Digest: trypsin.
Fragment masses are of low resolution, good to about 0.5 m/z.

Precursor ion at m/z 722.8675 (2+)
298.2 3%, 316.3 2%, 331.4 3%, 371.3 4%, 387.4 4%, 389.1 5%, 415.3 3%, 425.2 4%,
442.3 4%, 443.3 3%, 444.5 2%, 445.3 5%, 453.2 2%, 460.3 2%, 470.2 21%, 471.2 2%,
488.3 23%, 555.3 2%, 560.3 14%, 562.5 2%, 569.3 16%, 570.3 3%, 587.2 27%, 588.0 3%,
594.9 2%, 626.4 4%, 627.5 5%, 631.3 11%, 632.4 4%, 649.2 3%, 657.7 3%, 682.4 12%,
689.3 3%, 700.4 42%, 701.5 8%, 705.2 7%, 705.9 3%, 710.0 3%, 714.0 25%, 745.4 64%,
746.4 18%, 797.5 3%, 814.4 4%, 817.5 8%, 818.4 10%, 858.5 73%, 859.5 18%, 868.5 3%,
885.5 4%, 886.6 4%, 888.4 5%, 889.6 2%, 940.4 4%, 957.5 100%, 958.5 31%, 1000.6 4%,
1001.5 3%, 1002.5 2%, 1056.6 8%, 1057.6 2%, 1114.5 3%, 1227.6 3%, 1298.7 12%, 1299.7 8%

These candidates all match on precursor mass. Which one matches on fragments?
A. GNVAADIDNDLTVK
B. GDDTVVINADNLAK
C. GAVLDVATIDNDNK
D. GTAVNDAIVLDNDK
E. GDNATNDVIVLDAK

The answer is B.

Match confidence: 99%
Fragment assignments:
331.4,y3
445.3,y4
560.3,y5
631.3,y6
745.4,y7
858.5,y8
957.5,y9
1056.6,y10
389.1,b4
488.3,b5
587.2,b6
700.4,b7
814.4,b8
885.5,b9
1000.6,b10
1114.5,b11
1227.6,b12
1298.7,b13
940.4,y9-NH3
371.3,b4-H2O
470.2,b5-H2O
569.3,b6-H2O
682.4,b7-H2O
460.3,a5
714.0,prec-H2O++
570.3,b6-H2O M+1
632.4,y6 M+1
701.5,b7 M+1
746.4,y7 M+1
859.5,y8 M+1
958.5,y9 M+1
1001.5,b10 M+1
1057.6,y10 M+1
1299.7,b13 M+1